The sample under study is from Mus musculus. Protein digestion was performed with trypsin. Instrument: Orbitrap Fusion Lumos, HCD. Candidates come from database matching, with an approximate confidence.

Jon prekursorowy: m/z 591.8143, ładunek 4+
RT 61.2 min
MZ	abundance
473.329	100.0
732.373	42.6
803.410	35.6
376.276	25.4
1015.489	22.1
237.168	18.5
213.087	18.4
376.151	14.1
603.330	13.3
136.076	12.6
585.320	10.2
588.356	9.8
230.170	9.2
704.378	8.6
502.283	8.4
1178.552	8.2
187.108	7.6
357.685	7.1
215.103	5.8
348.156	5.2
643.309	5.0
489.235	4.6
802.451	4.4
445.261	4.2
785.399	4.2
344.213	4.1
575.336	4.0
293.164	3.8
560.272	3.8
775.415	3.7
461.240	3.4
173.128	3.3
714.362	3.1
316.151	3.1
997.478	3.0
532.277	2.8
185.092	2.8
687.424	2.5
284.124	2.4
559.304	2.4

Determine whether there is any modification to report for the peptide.
Yes. Modification list: a TMT 6/10/11-plex tag on the N-terminus and a TMT 6/10/11-plex tag on K18.

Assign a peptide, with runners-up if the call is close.
* [TMT6plex]-NTGTEAPDYLATVDVDPK[TMT6plex] (prob. 99%)

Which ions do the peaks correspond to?
| m/z | ion |
|---|---|
| 376.276 | y1 |
| 473.329 | y2 |
| 237.168 | y2++ |
| 588.356 | y3 |
| 687.424 | y4 |
| 802.451 | y5 |
| 344.213 | b1 |
| 445.261 | b2 |
| 502.283 | b3 |
| 603.330 | b4 |
| 732.373 | b5 |
| 803.410 | b6 |
| 1015.489 | b8 |
| 1178.552 | b9 |
| 585.320 | b4-H2O |
| 714.362 | b5-H2O |
| 785.399 | b6-H2O |
| 997.478 | b8-H2O |
| 575.336 | a4 |
| 704.378 | a5 |
| 775.415 | a6 |
| 185.092 | int. PD-CO |
| 187.108 | int. VD-CO |
| 213.087 | int. PD |
| 215.103 | int. VD |
| 284.124 | int. APD |
| 316.151 | int. TVD |
| 376.151 | int. PDY |
| 489.235 | int. PDYL |
| 560.272 | int. PDYLA |
| 136.076 | immonium Y |
| 230.170 | cleaved tag |

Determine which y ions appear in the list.
y1, y2, y3, y4 and y5.

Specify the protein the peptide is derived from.
Selenium-binding protein 2 (Selenbp2, Q63836), residues 35 to 52; number of other genes with the same peptide: 1.

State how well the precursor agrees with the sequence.
Error in ppm: +0.8 (calculated m/z 591.8138).

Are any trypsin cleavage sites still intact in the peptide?
It has none.